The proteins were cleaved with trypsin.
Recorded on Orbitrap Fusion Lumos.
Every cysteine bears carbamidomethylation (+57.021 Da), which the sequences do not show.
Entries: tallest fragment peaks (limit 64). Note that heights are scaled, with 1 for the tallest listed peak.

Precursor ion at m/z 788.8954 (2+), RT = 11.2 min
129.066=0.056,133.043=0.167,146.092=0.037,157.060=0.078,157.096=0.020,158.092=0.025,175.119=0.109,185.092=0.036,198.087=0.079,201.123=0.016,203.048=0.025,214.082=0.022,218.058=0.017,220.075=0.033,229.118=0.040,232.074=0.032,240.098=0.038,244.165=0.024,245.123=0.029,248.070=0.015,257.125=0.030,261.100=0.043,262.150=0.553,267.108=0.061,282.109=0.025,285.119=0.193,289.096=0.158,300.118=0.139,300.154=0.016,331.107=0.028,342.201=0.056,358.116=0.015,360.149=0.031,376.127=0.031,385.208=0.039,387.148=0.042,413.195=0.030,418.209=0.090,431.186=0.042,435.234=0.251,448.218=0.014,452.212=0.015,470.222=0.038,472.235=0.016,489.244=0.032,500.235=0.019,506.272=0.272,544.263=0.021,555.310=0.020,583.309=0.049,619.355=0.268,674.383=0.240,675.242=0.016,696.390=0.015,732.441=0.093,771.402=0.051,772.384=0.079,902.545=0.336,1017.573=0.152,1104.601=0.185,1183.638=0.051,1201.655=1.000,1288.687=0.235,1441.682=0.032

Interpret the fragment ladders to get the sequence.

Given a precursor m/z of 788.8954 and a charge of 2+, the neutral mass equals 1575.776 Da.

The y ions, taken from the C-terminus, build up from water plus a proton (19.018):
y1 175.119: +156.101 = R
y3 435.234: +260.115 = tentatively L/I + M(+15.99), or P + Y, order unknown
y4 506.272: +71.038 = A
y5 619.355: +113.083 = L/I
y6 732.441: +113.086 = L/I
y8 902.545: +170.104 = tentatively A + V, or G + L/I, order unknown
y9 1017.573: +115.028 = D
y10 1104.601: +87.028 = S
y11 1201.655: +97.054 = P
y12 1288.687: +87.032 = S
MH+ minus the last y ion: 288.10 = tentatively C(+57.02) + Q, order unknown

From a start of one proton (1.007), the b ions read from the N-terminal end:
b? 129.066: +128.059 = tentatively Q, or A + G, order unknown
b? 289.096: +160.030 = C(+57.02)
b? 376.127: +87.031 = S
b? 675.242: +299.115 = an unassigned stretch

Result: <gap 128.059>CSPSD<gap 170.104>LLA<gap 260.115>R, incomplete where a mass is shown. Read L as L or I.

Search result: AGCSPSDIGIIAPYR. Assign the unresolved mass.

Gap 128.059 -> AG (128.059)
Gap 170.104 -> IG (170.106)
Gap 260.115 -> PY (260.116)
The peptide's calculated mass is 1575.772 Da.

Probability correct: 0.99
Peak assignments:
129.066 → b2
133.043 → imm C(cam)
157.096 → internal SP-CO
158.092 → y1-NH3
175.119 → y1
185.092 → internal SP
201.123 → internal DI-CO
218.058 → internal GC
220.075 → internal CS-CO
229.118 → internal DI
248.070 → internal CS
261.100 → a3
282.109 → internal PSD-H2O
289.096 → b3
300.118 → internal PSD
358.116 → b4-H2O
376.127 → b4
387.148 → internal SPSD
418.209 → y3-NH3
435.234 → y3
470.222 → internal PSDIG
489.244 → y4-NH3
506.272 → y4
583.309 → internal PSDIGI
619.355 → y5
675.242 → b7
732.441 → y6
902.545 → y8
1017.573 → y9
1104.601 → y10
1183.638 → y11-H2O
1201.655 → y11
1288.687 → y12